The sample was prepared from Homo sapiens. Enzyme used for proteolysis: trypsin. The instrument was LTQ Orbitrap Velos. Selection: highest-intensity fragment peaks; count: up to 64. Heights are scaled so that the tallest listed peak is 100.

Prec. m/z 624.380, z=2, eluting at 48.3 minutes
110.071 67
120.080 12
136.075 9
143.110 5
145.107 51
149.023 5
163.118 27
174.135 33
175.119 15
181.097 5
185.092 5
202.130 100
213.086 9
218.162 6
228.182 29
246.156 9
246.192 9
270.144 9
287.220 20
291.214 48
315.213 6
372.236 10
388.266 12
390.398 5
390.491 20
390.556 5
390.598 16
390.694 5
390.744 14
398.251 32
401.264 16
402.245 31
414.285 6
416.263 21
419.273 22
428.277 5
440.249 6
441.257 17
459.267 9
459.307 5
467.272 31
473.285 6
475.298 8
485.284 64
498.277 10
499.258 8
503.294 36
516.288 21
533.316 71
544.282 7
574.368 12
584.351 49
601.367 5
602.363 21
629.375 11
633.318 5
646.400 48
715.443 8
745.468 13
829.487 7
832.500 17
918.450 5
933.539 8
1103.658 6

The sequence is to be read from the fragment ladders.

Converting the precursor at m/z 624.380 (2+) to neutral mass gives 1246.745 Da.

Beginning at water plus a proton (19.018), read the y ions from the C-terminus:
y1 291.214: +272.196 = K(+144.10)
y2 419.273: +128.059 = Q
y3 533.316: +114.043 = N
y4 646.400: +113.084 = L/I
y5 745.468: +99.068 = V
y6 832.500: +87.032 = S
y7 933.539: +101.039 = T
Interval from the last y ion to the full peptide (MH+): 314.21 = possibly A + V, or G + L/I, after taking off the terminal +144.10

b-ion ladder, read starting at the N-terminus, from a single proton (1.007):
b1 202.130: +201.123 = G with the terminal +144.10
b2 315.213: +113.083 = L/I
b3 416.263: +101.050 = T
b4 503.294: +87.031 = S
b5 602.363: +99.069 = V
b6 715.443: +113.080 = L/I
b7 829.487: +114.044 = N
From the end of the b ladder to the whole peptide (MH+, less water): 400.26 = possibly K(+144.10) + Q

It matches [iTRAQ4plex]-GLTSVINQK[iTRAQ4plex], which is 1246.749 Da by calculation. The mass differences alone cannot distinguish L from I.

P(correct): 99%
Assignments: 145.107 = cleaved tag | 174.135 = a(1) | 202.130 = b(1) | 287.220 = a(2) | 291.214 = y(1) | 315.213 = b(2) | 388.266 = a(3) | 398.251 = b(3)-H2O | 401.264 = y(2)-H2O | 402.245 = y(2)-NH3 | 416.263 = b(3) | 419.273 = y(2) | 467.272 = y(7)^2 | 475.298 = a(4) | 485.284 = b(4)-H2O | 503.294 = b(4) | 516.288 = y(3)-NH3 | 533.316 = y(3) | 574.368 = a(5) | 584.351 = b(5)-H2O | 602.363 = b(5) | 629.375 = y(4)-NH3 | 646.400 = y(4) | 715.443 = b(6) | 745.468 = y(5) | 829.487 = b(7) | 832.500 = y(6) | 933.539 = y(7)